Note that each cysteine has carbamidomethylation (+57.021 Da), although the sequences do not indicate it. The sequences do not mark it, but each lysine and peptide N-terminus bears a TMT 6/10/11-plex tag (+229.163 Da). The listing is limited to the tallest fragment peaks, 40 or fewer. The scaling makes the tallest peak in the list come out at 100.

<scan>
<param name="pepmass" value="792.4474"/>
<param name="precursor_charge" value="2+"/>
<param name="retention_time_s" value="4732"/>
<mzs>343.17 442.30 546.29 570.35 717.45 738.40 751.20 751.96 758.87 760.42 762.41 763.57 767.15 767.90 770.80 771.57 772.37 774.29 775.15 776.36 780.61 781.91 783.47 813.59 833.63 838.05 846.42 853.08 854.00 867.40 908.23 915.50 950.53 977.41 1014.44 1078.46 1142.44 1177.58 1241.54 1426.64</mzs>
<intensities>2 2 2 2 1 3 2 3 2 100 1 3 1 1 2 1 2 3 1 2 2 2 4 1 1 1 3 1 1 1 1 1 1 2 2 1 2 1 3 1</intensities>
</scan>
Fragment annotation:
570.35: b3+
738.40: y4+
783.47: parent-H2O++
846.42: b5+
1014.44: y6+
1241.54: y8+
ID: LVQFETNM[+15.9949]K
Confidence in the match: 90%
Competing matches: -
Mods: oxidation on M8 | Calculated monoisotopic mass: 1582.8795 Da | Intensity explained: 10% | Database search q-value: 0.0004 | Source protein: Mitochondrial amidoxime reducing component 2 (MTARC2, Q969Z3) | Protein's organism: Homo sapiens | Order not fixed by the main ion series: V2-Q3, F4-E5, T6-K9

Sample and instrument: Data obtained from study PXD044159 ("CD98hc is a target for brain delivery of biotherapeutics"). Sampled organism(s): Homo sapiens. Digestion of the proteins employed trypsin. Instrument and fragmentation method: Orbitrap Fusion, CID. MS2 resolution: low (0.5 m/z tolerance).